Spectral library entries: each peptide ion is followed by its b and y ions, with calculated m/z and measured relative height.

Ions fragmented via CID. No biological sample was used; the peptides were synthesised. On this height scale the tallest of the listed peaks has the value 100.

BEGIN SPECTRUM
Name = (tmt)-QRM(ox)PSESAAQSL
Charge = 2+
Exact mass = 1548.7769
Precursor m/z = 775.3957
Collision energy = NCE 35
mz  intensity  Ion
602.303  14  b9++
666.332  100  b10++
709.848  57  b11++
889.426  14  y9
974.493  14  b6
1203.599  14  b9
END SPECTRUM

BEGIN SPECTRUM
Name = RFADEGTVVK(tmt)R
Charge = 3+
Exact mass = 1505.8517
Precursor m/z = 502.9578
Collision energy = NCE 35
mz  intensity  Ion
175.119  14  y1
266.692  2  y2++
304.177  2  b2
310.145  1  b5++
316.226  3  y3++
365.760  4  y4++
375.214  7  b3
389.180  2  b7++
416.284  2  y5++
438.714  5  b8++
444.795  64  y6++
488.248  43  b9++
490.241  78  b4
509.316  69  y7++
532.377  2  y2
566.830  6  y8++
602.348  22  y9++
619.283  20  b5
631.445  6  y3
666.877  63  b10++
676.305  100  b6
777.353  6  b7
831.561  2  y5
876.421  4  b8
END SPECTRUM

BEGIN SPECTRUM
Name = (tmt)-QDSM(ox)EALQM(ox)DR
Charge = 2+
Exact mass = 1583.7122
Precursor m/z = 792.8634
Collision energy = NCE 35
mz  intensity  Ion
358.229  17  b1
473.256  100  b2
560.288  8  b3
565.240  8  y4
678.324  4  y5
707.323  8  b4
749.361  29  y6
836.366  25  b5
878.404  4  y7
907.403  17  b6
1020.487  12  b7
1112.471  67  y9
1148.546  8  b8
1227.498  12  y10
1410.608  33  b10
END SPECTRUM

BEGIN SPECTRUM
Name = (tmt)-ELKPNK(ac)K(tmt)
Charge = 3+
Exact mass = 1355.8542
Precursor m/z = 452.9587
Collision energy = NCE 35
mz  intensity  Ion
273.694  3  y2++
330.716  1  y3++
376.276  14  y1
379.242  100  y4++
406.247  1  b5++
443.290  2  y5++
491.300  4  b6++
546.381  3  y2
600.392  22  b3
757.477  1  y4
811.488  1  b5
END SPECTRUM